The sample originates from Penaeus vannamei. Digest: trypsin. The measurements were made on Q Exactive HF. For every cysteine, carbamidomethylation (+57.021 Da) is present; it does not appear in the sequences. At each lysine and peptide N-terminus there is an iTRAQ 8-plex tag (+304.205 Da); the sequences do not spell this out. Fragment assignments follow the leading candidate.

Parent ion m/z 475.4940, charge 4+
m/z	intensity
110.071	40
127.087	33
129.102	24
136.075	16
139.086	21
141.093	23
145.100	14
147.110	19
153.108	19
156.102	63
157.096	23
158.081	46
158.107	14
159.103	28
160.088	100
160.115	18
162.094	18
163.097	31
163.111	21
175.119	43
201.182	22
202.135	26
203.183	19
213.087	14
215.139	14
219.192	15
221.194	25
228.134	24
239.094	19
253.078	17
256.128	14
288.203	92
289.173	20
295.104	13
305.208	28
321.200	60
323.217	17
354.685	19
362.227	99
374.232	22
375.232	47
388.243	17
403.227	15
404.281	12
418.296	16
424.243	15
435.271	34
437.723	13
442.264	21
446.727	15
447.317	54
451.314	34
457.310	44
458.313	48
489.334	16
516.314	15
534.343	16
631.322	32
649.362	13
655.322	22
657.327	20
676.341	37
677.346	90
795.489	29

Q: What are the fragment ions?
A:
175.119: y1
288.203: y2
435.271: y3
534.343: y4
649.362: y5
446.727: y7(2+)
442.264: b1
354.685: b3(2+)
437.723: y7-18(2+)
110.071: immonium H

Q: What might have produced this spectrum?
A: HHETTPDQDVFIR - 0.99